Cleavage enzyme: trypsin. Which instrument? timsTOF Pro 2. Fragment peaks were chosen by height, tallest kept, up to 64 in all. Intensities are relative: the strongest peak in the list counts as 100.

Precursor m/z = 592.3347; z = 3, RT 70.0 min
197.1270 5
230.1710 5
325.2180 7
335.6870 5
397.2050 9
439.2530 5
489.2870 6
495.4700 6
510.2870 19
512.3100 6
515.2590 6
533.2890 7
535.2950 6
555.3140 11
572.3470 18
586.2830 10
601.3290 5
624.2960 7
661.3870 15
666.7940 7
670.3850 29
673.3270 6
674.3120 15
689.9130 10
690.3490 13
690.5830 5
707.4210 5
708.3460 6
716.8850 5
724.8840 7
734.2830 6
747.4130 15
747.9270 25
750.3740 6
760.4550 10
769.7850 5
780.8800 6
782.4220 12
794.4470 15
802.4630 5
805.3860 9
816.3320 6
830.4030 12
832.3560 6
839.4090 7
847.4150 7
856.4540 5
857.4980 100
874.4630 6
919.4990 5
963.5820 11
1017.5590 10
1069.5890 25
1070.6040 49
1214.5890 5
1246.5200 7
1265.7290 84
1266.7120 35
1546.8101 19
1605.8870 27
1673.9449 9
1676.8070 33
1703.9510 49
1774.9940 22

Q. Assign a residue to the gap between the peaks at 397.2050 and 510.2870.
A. A gap of 113.0820 fits leucine or isoleucine (L/I), residue mass 113.0841.

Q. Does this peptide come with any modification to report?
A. No, none.

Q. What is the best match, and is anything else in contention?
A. APLDIPVPDPVKEKEK, 99%

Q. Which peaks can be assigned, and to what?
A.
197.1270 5 ?
230.1710 5 ?
325.2180 7 ?
335.6870 5 ?
397.2050 9 b4
439.2530 5 internal PLDI
489.2870 6 ?
495.4700 6 ?
510.2870 19 b5
512.3100 6 ?
515.2590 6 ?
533.2890 7 y4
535.2950 6 y9++
555.3140 11 ?
572.3470 18 ?
586.2830 10 ?
601.3290 5 ?
624.2960 7 ?
661.3870 15 y5
666.7940 7 ?
670.3850 29 ?
673.3270 6 ?
674.3120 15 ?
689.9130 10 y12++
690.3490 13 ?
690.5830 5 ?
707.4210 5 ?
708.3460 6 ?
716.8850 5 ?
724.8840 7 ?
734.2830 6 ?
747.4130 15 y13++
747.9270 25 ?
750.3740 6 ?
760.4550 10 y6
769.7850 5 ?
780.8800 6 ?
782.4220 12 ?
794.4470 15 ?
802.4630 5 ?
805.3860 9 ?
816.3320 6 ?
830.4030 12 ?
832.3560 6 ?
839.4090 7 ?
847.4150 7 ?
856.4540 5 ?
857.4980 100 y7
874.4630 6 ?
919.4990 5 ?
963.5820 11 ?
1017.5590 10 ?
1069.5890 25 y9
1070.6040 49 ?
1214.5890 5 ?
1246.5200 7 ?
1265.7290 84 y11
1266.7120 35 ?
1546.8101 19 ?
1605.8870 27 ?
1673.9449 9 ?
1676.8070 33 ?
1703.9510 49 y15
1774.9940 22 parent

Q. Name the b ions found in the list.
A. b4 and b5.

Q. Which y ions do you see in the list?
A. y4, y5, y6, y7, y9, y11, y12, y13 and y15.

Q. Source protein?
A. Proteasome activator complex subunit 1 (PSME1, Q06323), residues 59 to 74.

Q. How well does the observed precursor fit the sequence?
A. Calc. m/z 592.3365, error -3.0 ppm.